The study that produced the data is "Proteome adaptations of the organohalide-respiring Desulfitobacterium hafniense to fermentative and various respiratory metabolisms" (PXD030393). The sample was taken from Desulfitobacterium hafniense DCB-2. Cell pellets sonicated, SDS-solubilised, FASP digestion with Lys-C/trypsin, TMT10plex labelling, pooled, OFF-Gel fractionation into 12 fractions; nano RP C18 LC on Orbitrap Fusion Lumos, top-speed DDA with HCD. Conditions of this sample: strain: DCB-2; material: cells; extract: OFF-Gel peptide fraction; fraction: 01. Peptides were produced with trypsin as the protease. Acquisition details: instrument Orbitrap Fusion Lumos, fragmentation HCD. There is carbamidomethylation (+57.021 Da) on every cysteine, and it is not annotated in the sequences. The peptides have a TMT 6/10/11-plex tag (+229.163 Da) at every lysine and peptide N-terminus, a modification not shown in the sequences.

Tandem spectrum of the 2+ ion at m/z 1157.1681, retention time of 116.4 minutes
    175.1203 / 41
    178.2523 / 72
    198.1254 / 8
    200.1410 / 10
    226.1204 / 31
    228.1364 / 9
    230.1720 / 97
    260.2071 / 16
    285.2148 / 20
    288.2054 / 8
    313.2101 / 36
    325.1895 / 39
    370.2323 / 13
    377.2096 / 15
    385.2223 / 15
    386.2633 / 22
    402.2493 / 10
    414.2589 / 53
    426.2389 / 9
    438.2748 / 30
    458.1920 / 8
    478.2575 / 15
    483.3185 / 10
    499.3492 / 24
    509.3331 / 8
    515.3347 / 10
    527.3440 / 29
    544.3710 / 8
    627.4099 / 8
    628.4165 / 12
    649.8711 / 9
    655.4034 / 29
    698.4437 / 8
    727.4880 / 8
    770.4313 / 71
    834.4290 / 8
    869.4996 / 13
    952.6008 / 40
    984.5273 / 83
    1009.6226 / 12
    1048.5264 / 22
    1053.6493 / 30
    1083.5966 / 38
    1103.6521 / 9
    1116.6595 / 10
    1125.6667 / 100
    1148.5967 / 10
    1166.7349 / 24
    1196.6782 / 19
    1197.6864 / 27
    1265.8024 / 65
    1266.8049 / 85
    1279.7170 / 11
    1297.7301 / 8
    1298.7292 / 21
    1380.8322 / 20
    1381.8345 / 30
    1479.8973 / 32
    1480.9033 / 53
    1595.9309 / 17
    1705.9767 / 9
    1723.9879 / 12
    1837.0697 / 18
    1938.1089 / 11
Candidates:
#1 M[+15.9949]TIQDVDVITPQVLINIR, 0.99
Calculated monoisotopic mass: 2312.2977 Da; Precursor error: +10.4 ppm; Matched intensity: 67%; Protein's organism: Desulfitobacterium hafniense; Order not shown by the fragments: I3-D5, P11-Q12
Interpreted peaks:
    175.1203 / 41 "y(1)"
    178.2523 / 72 "n/a"
    198.1254 / 8 "n/a"
    200.1410 / 10 "n/a"
    226.1204 / 31 "n/a"
    228.1364 / 9 "n/a"
    230.1720 / 97 "intact tag"
    260.2071 / 16 "n/a"
    285.2148 / 20 "n/a"
    288.2054 / 8 "y(2)"
    313.2101 / 36 "n/a"
    325.1895 / 39 "internal PQV"
    370.2323 / 13 "n/a"
    377.2096 / 15 "b(1)"
    385.2223 / 15 "y(3)-NH3"
    386.2633 / 22 "n/a"
    402.2493 / 10 "y(3)"
    414.2589 / 53 "b(2)-CH4SO"
    426.2389 / 9 "internal TPQV"
    438.2748 / 30 "internal PQVL"
    458.1920 / 8 "internal QDVD"
    478.2575 / 15 "b(2)"
    483.3185 / 10 "n/a"
    499.3492 / 24 "n/a"
    509.3331 / 8 "n/a"
    515.3347 / 10 "y(4)"
    527.3440 / 29 "b(3)-CH4SO"
    544.3710 / 8 "n/a"
    627.4099 / 8 "n/a"
    628.4165 / 12 "y(5)"
    649.8711 / 9 "n/a"
    655.4034 / 29 "b(4)-CH4SO"
    698.4437 / 8 "n/a"
    727.4880 / 8 "y(6)"
    770.4313 / 71 "b(5)-CH4SO"
    834.4290 / 8 "b(5)"
    869.4996 / 13 "b(6)-CH4SO"
    952.6008 / 40 "y(8)"
    984.5273 / 83 "b(7)-CH4SO"
    1009.6226 / 12 "n/a"
    1048.5264 / 22 "b(7)"
    1053.6493 / 30 "y(9)"
    1083.5966 / 38 "b(8)-CH4SO"
    1103.6521 / 9 "n/a"
    1116.6595 / 10 "n/a"
    1125.6667 / 100 "n/a"
    1148.5967 / 10 "n/a"
    1166.7349 / 24 "y(10)"
    1196.6782 / 19 "b(9)-CH4SO"
    1197.6864 / 27 "b(9)-CH4SO isotope"
    1265.8024 / 65 "y(11)"
    1266.8049 / 85 "y(11) isotope"
    1279.7170 / 11 "n/a"
    1297.7301 / 8 "b(10)-CH4SO"
    1298.7292 / 21 "n/a"
    1380.8322 / 20 "y(12)"
    1381.8345 / 30 "y(12) isotope"
    1479.8973 / 32 "y(13)"
    1480.9033 / 53 "y(13) isotope"
    1595.9309 / 17 "n/a"
    1705.9767 / 9 "n/a"
    1723.9879 / 12 "n/a"
    1837.0697 / 18 "n/a"
    1938.1089 / 11 "n/a"